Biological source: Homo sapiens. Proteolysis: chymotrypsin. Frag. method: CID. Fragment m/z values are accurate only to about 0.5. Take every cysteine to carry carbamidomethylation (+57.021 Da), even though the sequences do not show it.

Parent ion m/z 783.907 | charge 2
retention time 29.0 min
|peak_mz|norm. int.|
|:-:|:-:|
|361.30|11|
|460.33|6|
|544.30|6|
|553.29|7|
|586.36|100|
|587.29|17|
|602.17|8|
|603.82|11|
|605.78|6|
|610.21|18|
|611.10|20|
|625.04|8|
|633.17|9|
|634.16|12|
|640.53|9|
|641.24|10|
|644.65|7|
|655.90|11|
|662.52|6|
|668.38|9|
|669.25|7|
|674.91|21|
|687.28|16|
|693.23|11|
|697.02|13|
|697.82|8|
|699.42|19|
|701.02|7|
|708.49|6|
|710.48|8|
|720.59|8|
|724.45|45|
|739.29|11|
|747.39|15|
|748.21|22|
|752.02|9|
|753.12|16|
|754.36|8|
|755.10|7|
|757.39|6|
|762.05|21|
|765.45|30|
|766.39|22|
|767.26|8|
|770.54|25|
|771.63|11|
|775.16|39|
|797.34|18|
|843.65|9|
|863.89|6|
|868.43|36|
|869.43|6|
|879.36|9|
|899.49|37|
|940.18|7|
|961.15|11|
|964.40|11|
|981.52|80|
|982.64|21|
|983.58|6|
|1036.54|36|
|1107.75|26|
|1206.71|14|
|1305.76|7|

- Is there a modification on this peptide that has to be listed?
  No.

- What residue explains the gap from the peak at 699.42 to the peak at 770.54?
  Gap 71.12: alanine (A), residue mass 71.04.

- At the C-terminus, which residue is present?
  T = threonine.

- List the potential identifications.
  TCVVAHEALPNRVT
Conf.: high, 99%
Other possibilities: none

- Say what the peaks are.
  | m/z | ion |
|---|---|
| 361.30 | b3 |
| 460.33 | b4 |
| 586.36 | y5 |
| 587.29 | y5 iso1 |
| 603.82 | y11^2+ |
| 668.38 | b6 |
| 674.91 | b12^2+ |
| 699.42 | y6 |
| 724.45 | b13^2+ or y13-18^2+ |
| 770.54 | y7 |
| 771.63 | y7 iso1 |
| 775.16 | precursor-18^2+ |
| 797.34 | b7 |
| 868.43 | b8 |
| 869.43 | b8 iso1 |
| 899.49 | y8 |
| 981.52 | b9 |
| 982.64 | b9 iso1 |
| 1036.54 | y9 |
| 1107.75 | y10 |
| 1206.71 | y11 |
| 1305.76 | y12 |